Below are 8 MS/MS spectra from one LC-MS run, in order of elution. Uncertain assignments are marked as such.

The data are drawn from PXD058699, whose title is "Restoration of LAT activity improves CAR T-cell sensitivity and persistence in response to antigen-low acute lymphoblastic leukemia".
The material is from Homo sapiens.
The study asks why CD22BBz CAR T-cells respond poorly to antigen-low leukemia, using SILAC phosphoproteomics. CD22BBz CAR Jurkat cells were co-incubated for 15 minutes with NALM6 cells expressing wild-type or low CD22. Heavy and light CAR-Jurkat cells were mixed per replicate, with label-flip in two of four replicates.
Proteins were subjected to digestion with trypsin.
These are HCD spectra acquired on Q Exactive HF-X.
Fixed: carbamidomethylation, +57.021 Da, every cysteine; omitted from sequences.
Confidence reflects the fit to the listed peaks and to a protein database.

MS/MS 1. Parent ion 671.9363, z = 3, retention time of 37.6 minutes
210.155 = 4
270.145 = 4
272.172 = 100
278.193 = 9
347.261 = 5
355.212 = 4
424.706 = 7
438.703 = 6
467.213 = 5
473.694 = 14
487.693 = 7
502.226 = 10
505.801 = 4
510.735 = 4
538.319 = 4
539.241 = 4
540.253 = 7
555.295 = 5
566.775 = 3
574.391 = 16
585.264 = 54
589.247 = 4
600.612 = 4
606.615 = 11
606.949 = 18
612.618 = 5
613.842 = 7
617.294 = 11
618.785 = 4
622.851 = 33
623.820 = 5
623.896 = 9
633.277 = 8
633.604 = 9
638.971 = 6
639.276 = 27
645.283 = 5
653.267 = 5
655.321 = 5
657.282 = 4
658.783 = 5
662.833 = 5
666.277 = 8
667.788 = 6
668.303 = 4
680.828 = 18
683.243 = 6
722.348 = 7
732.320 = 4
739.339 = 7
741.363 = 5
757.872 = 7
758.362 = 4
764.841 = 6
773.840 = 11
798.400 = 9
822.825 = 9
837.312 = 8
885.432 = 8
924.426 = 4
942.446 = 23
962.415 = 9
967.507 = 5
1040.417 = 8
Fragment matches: y2 +PR 272.172, y5 +AET[Phospho] 653.267, y9 1040.417, y10^2 +H 589.247, y12^2 +PG 666.277, b4 502.226, b5 +T[Phospho] 683.243, b7 +PG 837.312, b8^2 +H 487.693, y3-H3PO4 355.212, y5-H3PO4 555.295, y6-H3PO4 741.363, y7-H3PO4 798.400, y8-H3PO4 885.432, y9-H3PO4 942.446, y10-H3PO4^2 540.253, y12-H3PO4^2 617.294, y12-H2O^2 657.282, b5-H3PO4 585.264, b7-H3PO4 739.339, b8-H3PO4^2 438.703, b9-H3PO4^2 467.213, b10-H3PO4^2 510.735, b11-H3PO4^2 539.241, b13-H3PO4^2 667.788, b14-H3PO4^2 732.320, b15-H3PO4^2 822.825, prec-H3PO4^3 639.276
Plausible peptides:
  TERDT[Phospho]PGHGSGWAET[Phospho]PR - near certain

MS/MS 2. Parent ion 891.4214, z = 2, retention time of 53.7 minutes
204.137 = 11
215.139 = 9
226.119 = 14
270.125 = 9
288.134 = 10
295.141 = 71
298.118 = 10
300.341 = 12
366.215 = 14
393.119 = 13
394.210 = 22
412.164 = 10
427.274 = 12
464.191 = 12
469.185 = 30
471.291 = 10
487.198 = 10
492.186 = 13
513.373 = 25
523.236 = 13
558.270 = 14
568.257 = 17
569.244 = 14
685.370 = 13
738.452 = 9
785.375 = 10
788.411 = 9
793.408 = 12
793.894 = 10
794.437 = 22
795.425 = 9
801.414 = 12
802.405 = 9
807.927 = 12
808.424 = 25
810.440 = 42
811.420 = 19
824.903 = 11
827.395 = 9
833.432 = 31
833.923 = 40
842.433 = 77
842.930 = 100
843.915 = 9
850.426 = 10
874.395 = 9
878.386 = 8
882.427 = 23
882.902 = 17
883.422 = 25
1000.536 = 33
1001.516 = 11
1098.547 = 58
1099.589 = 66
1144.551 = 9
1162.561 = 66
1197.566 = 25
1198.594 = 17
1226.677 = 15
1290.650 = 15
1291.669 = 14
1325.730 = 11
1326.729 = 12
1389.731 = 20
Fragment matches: y2 +GK 204.137, y5 +GPL 471.291, y12 1162.561, y13 +K 1290.650, y14 +V 1389.731, y16^2 +PQ 807.927, b3 +S[Phospho]PQ 393.119, b4 +V 492.186, y11-CH4SO 1001.516, y12-H2O 1144.551, y14-CH4SO 1325.730, b3-H3PO4 295.141, b4-H3PO4 394.210, a4 464.191, prec-H3PO4^2 842.433, prec-H2O^2 882.427, prec-NH3^2 882.902, prec-H3PO4^2 isotope 842.930, y14-CH4SO isotope 1326.729
Plausible peptides:
  S[Phospho]PQVKPASTMGM[Oxidation]GPLGK - toss-up
  S[Phospho]PQVKPASTM[Oxidation]GMGPLGK - toss-up
The fragments leave the site open.

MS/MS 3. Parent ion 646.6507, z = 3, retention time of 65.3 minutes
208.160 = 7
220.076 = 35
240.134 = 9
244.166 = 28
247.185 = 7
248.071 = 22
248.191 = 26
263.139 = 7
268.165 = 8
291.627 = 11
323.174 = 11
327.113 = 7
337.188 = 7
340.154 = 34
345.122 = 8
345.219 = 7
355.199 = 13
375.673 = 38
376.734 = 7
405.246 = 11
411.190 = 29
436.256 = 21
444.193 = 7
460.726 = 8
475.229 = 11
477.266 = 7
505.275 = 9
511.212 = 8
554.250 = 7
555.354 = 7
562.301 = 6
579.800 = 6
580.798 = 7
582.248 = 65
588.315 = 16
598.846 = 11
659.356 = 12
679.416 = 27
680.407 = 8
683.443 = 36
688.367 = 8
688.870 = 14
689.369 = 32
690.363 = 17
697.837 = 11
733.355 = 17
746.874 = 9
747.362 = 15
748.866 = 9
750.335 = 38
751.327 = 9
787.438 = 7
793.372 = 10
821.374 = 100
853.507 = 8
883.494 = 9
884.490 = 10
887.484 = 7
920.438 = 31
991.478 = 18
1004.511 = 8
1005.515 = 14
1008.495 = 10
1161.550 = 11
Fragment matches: y2 +PK 244.166, y7 679.416, b5 511.212, b6 +A 582.248, b6^2 291.627, b7^2 +P 340.154, b8 +A 750.335, b8^2 375.673, b9 +A 821.374, b9^2 411.190, b10 +V 920.438, b10^2 460.726, b11 +A 991.478, b13-H3PO4 1161.550, a6 554.250, int APA 240.134, int PPGA 323.174, int PPGAI 436.256
Plausible peptides:
  HGGVCAPAAVATS[Phospho]PPGAIPK - likely
  HGGVCAPAAVAT[Phospho]SPPGAIPK - long shot
The fragments leave the site open.

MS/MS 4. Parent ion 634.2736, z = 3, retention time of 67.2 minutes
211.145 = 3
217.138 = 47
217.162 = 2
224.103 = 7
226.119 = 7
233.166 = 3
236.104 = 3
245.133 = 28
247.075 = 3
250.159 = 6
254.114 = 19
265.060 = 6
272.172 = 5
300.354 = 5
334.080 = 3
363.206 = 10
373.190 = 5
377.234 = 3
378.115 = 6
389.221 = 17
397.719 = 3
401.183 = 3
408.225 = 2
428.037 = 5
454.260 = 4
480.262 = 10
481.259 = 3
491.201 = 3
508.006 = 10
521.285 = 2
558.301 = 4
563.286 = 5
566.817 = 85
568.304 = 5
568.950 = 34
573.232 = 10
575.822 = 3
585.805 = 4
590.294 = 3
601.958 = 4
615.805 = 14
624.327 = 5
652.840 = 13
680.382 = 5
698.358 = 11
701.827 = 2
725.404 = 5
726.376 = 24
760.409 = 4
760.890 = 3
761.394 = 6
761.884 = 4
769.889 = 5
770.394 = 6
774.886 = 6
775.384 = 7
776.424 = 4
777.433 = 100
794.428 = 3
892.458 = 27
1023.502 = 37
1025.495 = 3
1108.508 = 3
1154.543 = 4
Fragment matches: y2 +PR 272.172, y4^2 +AR 250.159, y6 +PE 725.404, y6^2 363.206, y10^2 615.805, y12^2 +GD 701.827, b2 +S[Phospho]P 265.060, y7-H3PO4 794.428, y7-H3PO4^2 397.719, y8-H3PO4^2 454.260, y10-H3PO4^2 566.817, y11-H3PO4^2 624.327, y12-H3PO4^2 652.840, y13-H3PO4^2 726.376, y14-H3PO4^2 769.889, b3-H3PO4 254.114, b3-H2O 334.080, b4-H3PO4 401.183, b6-H3PO4 573.232, y14-H3PO4^2 isotope 770.394
Plausible peptides:
  S[Phospho]PSFGDPQLS[Phospho]PEARPR - near certain

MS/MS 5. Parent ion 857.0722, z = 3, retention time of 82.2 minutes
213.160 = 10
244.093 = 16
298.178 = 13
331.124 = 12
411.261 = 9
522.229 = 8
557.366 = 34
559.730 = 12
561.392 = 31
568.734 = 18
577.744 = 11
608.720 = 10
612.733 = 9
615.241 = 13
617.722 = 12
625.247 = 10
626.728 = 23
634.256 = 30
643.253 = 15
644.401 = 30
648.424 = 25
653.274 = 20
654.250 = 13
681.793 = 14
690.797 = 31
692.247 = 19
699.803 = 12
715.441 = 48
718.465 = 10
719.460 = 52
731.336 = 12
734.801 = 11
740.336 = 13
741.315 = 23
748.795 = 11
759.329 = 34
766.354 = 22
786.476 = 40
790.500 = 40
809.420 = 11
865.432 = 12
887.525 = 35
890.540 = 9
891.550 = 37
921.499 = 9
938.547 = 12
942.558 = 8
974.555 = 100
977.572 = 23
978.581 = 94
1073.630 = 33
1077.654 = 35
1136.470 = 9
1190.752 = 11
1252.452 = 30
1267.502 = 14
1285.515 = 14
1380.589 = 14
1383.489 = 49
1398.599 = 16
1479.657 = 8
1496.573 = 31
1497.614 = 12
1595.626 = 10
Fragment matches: y5 557.366, y6 +S 644.401, y7 +A 715.441, y8 +A 786.476, y9 +T 887.525, y10 +S 974.555, y11 +V 1073.630, b12 1252.452, b12^2 626.728, b13 +M 1383.489, b13^2 692.247, b14 +L 1496.573, b14^2 748.795, b15 +V 1595.626, b3-H3PO4 244.093, b4-H3PO4 331.124, b12-H3PO4^2 577.744, b12-H2O^2 617.722, b13-H3PO4 1285.515, b13-H3PO4^2 643.253, b14-H3PO4 1398.599, b14-H3PO4^2 699.803, int LV 213.160, int PSL 298.178, int PSLI 411.261, int PEHSA 522.229, int PEHSAM 653.274
Plausible peptides:
  S[Phospho]SSSSSQPEHSAMLVSTAASPSLIK - long shot
  SSSSSS[Phospho]QPEHSAMLVSTAASPSLIK - long shot
  SS[Phospho]SSSSQPEHSAMLVSTAASPSLIK - long shot
  SSS[Phospho]SSSQPEHSAMLVSTAASPSLIK - long shot
The fragments leave the site open.

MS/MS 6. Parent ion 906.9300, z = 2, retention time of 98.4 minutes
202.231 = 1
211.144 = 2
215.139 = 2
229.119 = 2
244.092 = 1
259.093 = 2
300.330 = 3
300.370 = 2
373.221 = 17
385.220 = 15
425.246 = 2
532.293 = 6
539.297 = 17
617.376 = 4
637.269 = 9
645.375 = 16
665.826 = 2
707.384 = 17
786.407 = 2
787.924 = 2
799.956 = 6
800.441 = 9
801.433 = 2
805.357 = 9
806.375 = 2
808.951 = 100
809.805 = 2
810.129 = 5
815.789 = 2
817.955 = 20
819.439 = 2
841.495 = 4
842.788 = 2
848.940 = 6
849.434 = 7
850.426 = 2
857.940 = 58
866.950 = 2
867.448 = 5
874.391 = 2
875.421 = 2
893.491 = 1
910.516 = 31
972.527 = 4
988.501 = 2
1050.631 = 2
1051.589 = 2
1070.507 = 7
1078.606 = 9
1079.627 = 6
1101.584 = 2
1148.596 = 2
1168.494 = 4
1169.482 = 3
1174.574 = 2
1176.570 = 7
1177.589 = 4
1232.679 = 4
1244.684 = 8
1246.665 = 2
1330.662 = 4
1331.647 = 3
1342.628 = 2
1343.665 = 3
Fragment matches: y3 +PTR 373.221, y5 +PS[Phospho] 637.269, y7 +PA 805.357, y10 +PVS[Phospho] 1168.494, b3 +RID 385.220, b4 +F 532.293, b5 +I 645.375, b7 +PV 841.495, b10 +S[Phospho]PA 1176.570, y5-H3PO4 539.297, y7-H3PO4 707.384, y8-H3PO4 874.391, y10-H3PO4 1070.507, y12-H3PO4 1330.662, y12-H3PO4^2 665.826, b8-H3PO4 910.516, b10-H3PO4 1078.606, a5 617.376, a10 1148.596, prec-H3PO4^2 857.940, int IP 211.144, int ID 229.119
Plausible peptides:
  RIDFIPVS[Phospho]PAPS[Phospho]PTR - near certain

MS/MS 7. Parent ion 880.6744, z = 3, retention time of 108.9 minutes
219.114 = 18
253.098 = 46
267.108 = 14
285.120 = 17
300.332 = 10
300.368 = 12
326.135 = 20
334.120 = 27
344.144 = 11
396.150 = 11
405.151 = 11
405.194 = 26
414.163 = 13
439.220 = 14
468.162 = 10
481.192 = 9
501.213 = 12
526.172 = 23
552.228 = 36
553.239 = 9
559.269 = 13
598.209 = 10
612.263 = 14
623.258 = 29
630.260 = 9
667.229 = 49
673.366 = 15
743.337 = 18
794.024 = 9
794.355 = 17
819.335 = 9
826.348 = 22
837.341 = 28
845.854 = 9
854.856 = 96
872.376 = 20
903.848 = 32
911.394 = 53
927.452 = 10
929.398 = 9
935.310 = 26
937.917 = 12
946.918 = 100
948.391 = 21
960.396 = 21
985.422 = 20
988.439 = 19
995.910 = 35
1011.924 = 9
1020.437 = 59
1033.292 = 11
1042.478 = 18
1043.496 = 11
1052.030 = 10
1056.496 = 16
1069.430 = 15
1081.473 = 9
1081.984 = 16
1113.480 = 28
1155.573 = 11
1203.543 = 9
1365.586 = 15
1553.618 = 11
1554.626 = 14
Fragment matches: y2 +EH 285.120, y3 +E 414.163, y8 1033.292, b2 +AF 219.114, b3 +W 405.194, b4 +M[Oxidation] 552.228, b5 +A 623.258, b12 1365.586, y2-H2O 267.108, y3-H2O 396.150, y5-H3PO4 598.209, y8-H3PO4 935.310, y8-H3PO4^2 468.162, y16-H3PO4^2 903.848, y17-H3PO4^2 960.396, y18-H3PO4^2 995.910, y19-H3PO4^2 1069.430, b5-CH4SO 559.269, int FWM[Oxidation] 481.192
Plausible peptides:
  AFWM[Oxidation]AIGGDRDEIEGLS[Phospho]S[Phospho]DEEH - very likely

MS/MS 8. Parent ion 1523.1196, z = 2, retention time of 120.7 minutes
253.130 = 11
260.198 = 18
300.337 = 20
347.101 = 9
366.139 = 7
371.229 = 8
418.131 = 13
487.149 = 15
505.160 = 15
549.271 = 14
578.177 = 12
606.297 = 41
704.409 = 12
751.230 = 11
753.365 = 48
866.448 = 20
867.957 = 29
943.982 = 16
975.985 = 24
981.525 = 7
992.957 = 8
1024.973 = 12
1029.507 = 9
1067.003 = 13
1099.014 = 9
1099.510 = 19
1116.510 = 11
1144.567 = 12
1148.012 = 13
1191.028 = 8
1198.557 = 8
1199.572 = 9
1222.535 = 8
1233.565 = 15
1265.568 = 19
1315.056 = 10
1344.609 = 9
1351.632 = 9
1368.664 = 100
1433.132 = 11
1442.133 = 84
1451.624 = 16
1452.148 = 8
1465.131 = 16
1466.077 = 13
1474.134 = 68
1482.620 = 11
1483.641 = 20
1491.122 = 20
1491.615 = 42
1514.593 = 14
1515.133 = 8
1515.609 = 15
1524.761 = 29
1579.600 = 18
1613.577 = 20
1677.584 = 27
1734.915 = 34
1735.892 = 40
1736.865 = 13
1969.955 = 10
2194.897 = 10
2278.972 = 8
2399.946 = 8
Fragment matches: y2 +LK 260.198, y4 +CE 549.271, y5 +G 606.297, y6 +F 753.365, y7 +L 866.448, y8 +Y 1029.507, y11 +PQN 1368.664, y12 +R 1524.761, y14 +PL 1734.915, y14^2 867.957, y16^2 +M[Oxidation]S[Phospho] 1024.973, y18^2 +MD 1148.012, b3 +[Acetyl]-MED 418.131, b4 +S 505.160, b6 +MD 751.230, b13 1677.584, y3-H2O 371.229, y11-NH3 1351.632, y16-H3PO4^2 975.985, y18-H3PO4^2 1099.014, y21-H3PO4^2 1265.568, b4-H2O 487.149, b13-H3PO4 1579.600, b13-CH4SO 1613.577, b18-H3PO4 2194.897, prec-H3PO4^2 1474.134, prec-CH4SO^2 1491.122, prec-NH3^2 1514.593, int GCE 347.101, y18-H3PO4^2 isotope 1099.510, prec-CH4SO^2 isotope 1491.615
Plausible peptides:
  [Acetyl]-MEDSMDMDM[Oxidation]S[Phospho]PLRPQNYLFGCELK - near certain